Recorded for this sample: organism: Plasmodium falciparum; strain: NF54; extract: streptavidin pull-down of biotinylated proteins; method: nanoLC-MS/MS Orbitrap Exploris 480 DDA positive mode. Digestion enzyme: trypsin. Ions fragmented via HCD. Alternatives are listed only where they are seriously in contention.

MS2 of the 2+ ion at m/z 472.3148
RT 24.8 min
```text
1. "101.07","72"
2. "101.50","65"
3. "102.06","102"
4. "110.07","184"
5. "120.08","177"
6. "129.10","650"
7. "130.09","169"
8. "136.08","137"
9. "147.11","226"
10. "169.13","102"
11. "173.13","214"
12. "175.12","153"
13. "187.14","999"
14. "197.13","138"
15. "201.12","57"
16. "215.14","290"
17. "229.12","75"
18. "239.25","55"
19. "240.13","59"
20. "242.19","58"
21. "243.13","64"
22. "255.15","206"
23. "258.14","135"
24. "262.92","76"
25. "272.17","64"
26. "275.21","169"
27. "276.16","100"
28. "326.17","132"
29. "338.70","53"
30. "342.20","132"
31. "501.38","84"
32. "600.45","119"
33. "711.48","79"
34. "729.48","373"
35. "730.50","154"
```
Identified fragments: 147.11: y_1+; 275.21: y_2+; 501.38: y_4+; 600.45: y_5+; 729.48: y_6+; 215.14: b_2+; 129.10: y_1-H2O+; 130.09: y_1-NH3+; 711.48: y_6-H2O+; 197.13: b_2-H2O+; 326.17: b_3-H2O+; 187.14: a_2+; 201.12: internal EV-CO; 229.12: internal EV; 242.19: internal LK; 243.13: internal LE; 342.20: internal LEV; 102.06: imm(E)
Assignment: TLEVLLKK (confidence 99%)
Mods: none
Molecular formula: C44H82N10O12
Calculated mass: 942.6114 Da
Backbone bonds with an ion: 5 of 7
Order not fixed by the main ion series: T1-L2